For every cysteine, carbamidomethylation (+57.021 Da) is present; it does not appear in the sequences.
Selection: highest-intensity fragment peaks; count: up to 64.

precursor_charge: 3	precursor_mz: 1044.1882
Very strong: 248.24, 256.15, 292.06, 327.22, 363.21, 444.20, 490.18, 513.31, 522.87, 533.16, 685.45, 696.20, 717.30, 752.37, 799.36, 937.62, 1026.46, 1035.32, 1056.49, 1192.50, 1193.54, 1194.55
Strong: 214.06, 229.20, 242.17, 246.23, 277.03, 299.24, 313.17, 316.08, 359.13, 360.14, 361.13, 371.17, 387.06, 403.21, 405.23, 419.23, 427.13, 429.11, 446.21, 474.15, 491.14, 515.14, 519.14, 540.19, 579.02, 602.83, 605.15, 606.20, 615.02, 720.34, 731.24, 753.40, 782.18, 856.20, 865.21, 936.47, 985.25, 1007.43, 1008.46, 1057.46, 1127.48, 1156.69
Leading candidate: MAIQAGLNPFLAYQLGSLNAAECYGLDTK via the M+1 peak (0.85); MAIQAGLDPFLAYQLGSLNAAECYGLDTK (0.05)
Order not shown by the fragments: M1-I3, G6-L7, P9-L11, A12-N19, G25-L26, T28-K29
Annotated peaks (best match): y2 = 248.24, b3 = 316.08, y3 = 363.21, b4 = 444.20, b5 = 515.14, y5 = 533.16, b7 = 685.45, y6 = 696.20, b8 = 799.36, y7 = 856.20, y8 = 985.25, y9 = 1056.49, y9+i = 1057.46, y10 = 1127.48, b11 = 1156.69

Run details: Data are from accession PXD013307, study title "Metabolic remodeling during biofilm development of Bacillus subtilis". Taxon: Bacillus subtilis subsp. subtilis NCIB 3610 = ATCC 6051 = DSM 10. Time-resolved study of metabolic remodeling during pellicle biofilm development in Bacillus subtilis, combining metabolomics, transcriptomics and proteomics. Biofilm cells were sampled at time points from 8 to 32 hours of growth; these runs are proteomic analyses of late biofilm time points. Experimental condition: strain: NCIB 3610; material: pellicle biofilm cells; time: 28 h. Proteins were subjected to digestion with trypsin. These are HCD spectra. Fragment masses are of low resolution, good to about 0.5 m/z.